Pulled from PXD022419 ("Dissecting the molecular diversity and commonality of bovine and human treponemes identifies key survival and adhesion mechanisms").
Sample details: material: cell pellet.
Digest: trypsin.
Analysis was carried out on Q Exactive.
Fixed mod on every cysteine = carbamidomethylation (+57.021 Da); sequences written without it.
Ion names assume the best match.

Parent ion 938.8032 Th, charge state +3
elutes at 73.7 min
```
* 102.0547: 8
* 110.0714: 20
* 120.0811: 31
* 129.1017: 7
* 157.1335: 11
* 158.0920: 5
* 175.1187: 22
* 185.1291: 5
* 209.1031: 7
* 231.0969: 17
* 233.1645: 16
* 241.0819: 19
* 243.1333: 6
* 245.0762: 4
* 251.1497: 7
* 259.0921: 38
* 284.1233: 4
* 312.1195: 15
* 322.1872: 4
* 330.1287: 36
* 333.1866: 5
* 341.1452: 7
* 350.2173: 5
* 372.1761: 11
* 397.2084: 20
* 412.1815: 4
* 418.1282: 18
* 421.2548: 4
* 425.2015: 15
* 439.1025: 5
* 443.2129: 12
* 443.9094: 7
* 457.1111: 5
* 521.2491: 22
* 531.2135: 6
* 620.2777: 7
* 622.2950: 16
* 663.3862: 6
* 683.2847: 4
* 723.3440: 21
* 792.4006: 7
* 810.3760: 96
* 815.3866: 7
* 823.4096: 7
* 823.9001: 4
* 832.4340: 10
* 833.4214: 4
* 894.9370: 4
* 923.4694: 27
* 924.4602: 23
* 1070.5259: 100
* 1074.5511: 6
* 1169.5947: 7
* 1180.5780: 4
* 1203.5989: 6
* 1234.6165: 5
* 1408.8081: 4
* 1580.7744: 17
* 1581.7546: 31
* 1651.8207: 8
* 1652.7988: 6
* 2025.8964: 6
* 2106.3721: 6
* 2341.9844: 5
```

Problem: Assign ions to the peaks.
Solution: 175.1187 is y1+ +R; 333.1866 is y3+ +AS; 521.2491 is y5+ +GM; 622.2950 is y6+ +T; 723.3440 is y7+ +T; 810.3760 is y8+ +S; 1070.5259 is y10+ +FI; 1169.5947 is y11+ +V; 1580.7744 is y15+; 1651.8207 is y16+ +A; 894.9370 is y17++ +H; 259.0921 is b2+ +EE; 330.1287 is b3+ +A; 443.2129 is b4+ +I; 823.4096 is b15++; 158.0920 is y1-NH3+; 241.0819 is b2-H2O+; 312.1195 is b3-H2O+; 425.2015 is b4-H2O+; 683.2847 is b6-H2O+; 102.0547 is a1+; 231.0969 is a2+; 157.1335 is internal AI-CO; 185.1291 is internal AI; 209.1031 is internal HA; 243.1333 is internal IE; 251.1497 is internal LH; 322.1872 is internal LHA; 341.1452 is internal PEN; 350.2173 is internal VLH; 372.1761 is internal IEE; 412.1815 is internal APEN; 421.2548 is internal VLHA; 110.0714 is immonium H; 120.0811 is immonium F

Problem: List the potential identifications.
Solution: EEAIEEIVLHAPENAVFISTTGMASR - very high

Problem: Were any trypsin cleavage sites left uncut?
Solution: No.

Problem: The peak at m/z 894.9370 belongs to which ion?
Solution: The identity of the m/z 894.9370 peak is y17++: the last 17 residues (HAPENAVFISTTGMASR), charge 2+.